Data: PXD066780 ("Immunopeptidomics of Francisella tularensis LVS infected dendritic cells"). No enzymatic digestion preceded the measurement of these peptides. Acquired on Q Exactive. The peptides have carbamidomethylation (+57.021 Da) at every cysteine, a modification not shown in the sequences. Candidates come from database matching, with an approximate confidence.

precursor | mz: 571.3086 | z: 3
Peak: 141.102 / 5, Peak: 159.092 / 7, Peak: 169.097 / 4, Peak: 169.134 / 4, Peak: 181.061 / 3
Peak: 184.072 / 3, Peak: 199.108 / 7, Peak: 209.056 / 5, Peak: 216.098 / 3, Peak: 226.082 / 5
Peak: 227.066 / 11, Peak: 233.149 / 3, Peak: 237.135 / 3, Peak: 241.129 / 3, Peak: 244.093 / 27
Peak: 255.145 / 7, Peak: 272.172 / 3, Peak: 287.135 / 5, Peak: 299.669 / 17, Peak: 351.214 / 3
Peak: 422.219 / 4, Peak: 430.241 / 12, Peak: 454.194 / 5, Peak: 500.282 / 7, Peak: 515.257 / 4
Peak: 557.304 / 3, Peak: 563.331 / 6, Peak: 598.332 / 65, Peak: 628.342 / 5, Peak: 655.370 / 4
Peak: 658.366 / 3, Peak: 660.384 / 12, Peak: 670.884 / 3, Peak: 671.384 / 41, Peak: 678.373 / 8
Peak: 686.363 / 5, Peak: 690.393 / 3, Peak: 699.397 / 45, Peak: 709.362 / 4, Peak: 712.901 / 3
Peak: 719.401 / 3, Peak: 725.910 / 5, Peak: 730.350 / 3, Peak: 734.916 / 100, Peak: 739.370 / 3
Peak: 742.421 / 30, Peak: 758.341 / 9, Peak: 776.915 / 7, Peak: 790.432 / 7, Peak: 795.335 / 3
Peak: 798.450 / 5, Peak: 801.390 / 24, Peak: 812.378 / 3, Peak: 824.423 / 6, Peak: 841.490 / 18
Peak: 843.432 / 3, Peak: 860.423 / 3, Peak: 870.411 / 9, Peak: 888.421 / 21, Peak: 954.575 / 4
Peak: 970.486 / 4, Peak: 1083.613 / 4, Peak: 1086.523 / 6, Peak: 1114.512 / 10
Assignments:
- y(2), 233.15
- y(6), 671.38
- y(7), 742.42
- y(8), 841.49
- y(9), 954.58
- y(10), 1083.61
- y(12)^2, 670.88
- y(13)^2, 699.40
- y(14)^2, 734.92
- b(2), 244.09
- b(7), 758.34
- y(5)-NH3, 557.30
- y(13)-H2O^2, 690.39
- y(14)-H2O^2, 725.91
- y(15)-NH3^2, 790.43
- b(2)-H2O, 226.08
- b(2)-NH3, 227.07
- a(2), 216.10
- a(3), 287.14
- a(7), 730.35
- AP-CO internal, 141.10
- AP internal, 169.10
- TREL internal, 500.28
Peptide candidates: {"DQAGTRELVAPRANTL": "confident"}
Modifications: none | Calculated mass: 1710.9013 Da | Mass error: +1.6 ppm | Matched intensity: 52% | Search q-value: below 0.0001 | Source protein: Epididymis-specific alpha-mannosidase (Man2b2, O54782) | Position in protein: 560-575 | Taxon: Mus musculus | Observed mass: 1710.904 Da